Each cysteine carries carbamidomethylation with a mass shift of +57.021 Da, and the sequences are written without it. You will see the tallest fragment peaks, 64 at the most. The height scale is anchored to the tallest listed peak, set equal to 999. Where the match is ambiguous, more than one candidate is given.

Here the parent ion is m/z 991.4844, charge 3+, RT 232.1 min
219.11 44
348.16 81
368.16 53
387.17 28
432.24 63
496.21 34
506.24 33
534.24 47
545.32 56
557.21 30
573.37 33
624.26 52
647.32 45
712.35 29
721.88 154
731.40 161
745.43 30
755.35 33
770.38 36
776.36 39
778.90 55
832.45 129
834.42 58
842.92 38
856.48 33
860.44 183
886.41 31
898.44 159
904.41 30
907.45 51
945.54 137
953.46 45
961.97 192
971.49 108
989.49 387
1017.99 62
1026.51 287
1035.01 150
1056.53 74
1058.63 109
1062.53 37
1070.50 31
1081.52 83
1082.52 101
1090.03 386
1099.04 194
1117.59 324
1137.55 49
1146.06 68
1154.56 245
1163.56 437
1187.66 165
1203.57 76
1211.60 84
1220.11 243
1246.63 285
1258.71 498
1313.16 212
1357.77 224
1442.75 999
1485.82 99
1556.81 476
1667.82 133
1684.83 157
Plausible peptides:
1. FAEWLEQQQQQNPVEKEEWLAWR	99%
Elemental formula: C136H194N36O40 | Theoretical neutral mass: 2971.4253 Da | Intensity explained: 67% | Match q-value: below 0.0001 | Protein: p97 protein (BN1205_055600, B9QIN9) | Neutral mass: 2971.431 Da | Order not fixed by the main ion series: F1-A2, P13-V14, A21-R23
Fragment matches: 219.11 -> b2, 348.16 -> b3, 387.17 -> int(AEW), 432.24 -> y3, 506.24 -> a4, 534.24 -> b4, 545.32 -> y4, 647.32 -> b5, 712.35 -> int(PVEKEE), 721.88 -> y11 2+, 731.40 -> y5, 770.38 -> y12-NH3 2+, 776.36 -> b6, 778.90 -> y12 2+, 834.42 -> y13-NH3 2+, 860.44 -> y6, 886.41 -> b7-H2O, 898.44 -> y14-NH3 2+, 904.41 -> b7, 961.97 -> y15-H2O 2+, 989.49 -> y7, 1026.51 -> y16-NH3 2+, 1035.01 -> y16 2+, 1090.03 -> y17-H2O 2+, 1099.04 -> y17 2+, 1117.59 -> y8, 1154.56 -> y18-H2O 2+, 1163.56 -> y18 2+, 1211.60 -> y19-NH3 2+, 1220.11 -> y19 2+, 1246.63 -> y9, 1313.16 -> y20 2+, 1442.75 -> y11, 1667.82 -> y13-NH3, 1684.83 -> y13

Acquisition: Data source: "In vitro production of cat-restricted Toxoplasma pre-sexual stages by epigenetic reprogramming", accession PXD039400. Species in the dataset: Homo sapiens and Toxoplasma gondii RH. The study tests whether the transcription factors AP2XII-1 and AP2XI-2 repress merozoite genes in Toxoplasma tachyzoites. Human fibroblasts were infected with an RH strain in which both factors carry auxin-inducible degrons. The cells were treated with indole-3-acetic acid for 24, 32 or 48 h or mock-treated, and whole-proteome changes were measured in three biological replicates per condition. Experimental condition: strain: RH AP2XII-1 mAID / AP2XI-2 mAID; material: infected human foreskin fibroblast cells; genotype: AP2XII-1 and AP2XI-2 conditional double knockdown (auxin-inducible degron); treatment: indole-3-acetic acid (AP2 depletion); time: 48 h; medium: DMEM with 10% fetal bovine serum. The proteins underwent trypsin digestion. Instrument | Q Exactive HF.